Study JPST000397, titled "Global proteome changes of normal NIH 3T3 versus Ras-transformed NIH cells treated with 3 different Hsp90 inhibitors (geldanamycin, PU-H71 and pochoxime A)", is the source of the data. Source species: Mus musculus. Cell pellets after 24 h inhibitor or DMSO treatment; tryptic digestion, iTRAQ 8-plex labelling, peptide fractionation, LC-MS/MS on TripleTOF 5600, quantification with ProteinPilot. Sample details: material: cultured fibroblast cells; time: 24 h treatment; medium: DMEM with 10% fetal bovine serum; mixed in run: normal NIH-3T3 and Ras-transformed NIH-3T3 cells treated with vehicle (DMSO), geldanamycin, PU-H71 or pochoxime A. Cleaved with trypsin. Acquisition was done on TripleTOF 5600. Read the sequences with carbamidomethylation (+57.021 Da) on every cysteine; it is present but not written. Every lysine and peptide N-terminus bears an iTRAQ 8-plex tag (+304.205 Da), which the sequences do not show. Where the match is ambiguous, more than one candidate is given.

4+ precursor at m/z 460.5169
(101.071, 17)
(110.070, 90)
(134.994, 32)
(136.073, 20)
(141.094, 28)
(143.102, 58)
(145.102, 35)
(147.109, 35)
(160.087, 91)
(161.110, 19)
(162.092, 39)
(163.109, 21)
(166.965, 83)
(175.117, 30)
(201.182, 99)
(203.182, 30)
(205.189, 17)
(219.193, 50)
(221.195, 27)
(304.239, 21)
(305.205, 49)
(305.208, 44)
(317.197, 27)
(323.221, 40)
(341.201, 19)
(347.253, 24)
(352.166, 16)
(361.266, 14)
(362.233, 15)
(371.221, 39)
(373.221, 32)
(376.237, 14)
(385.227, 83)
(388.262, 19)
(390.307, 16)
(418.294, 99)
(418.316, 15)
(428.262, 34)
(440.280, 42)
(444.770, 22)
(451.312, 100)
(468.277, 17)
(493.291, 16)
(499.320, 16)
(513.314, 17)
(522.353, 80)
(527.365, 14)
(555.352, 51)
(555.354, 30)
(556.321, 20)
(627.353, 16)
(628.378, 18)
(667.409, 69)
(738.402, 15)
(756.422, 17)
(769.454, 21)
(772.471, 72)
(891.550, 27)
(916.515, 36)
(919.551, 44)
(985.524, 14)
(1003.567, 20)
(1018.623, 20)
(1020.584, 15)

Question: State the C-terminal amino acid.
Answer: K, lysine.

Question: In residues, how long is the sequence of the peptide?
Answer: Peptide length = 11 residues.

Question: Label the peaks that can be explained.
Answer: 101.07 immonium Q, 110.07 immonium H, 385.23 b4^2+, 418.29 b1, 451.31 y1, 522.35 y2, 527.37 a2, 555.35 b2, 769.45 b4, 916.52 b5, 985.52 b6-H2O

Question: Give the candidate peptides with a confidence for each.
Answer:
- IHVDFSQSVAK	0.99

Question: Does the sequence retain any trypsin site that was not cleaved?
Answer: Count: 0.

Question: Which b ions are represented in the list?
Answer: b1, b2, b4 and b5.

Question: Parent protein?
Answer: Peptidyl-prolyl cis-trans isomerase-like 4 (Ppil4, Q9CXG3), residues 311 to 321.

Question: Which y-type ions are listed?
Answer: y1 and y2.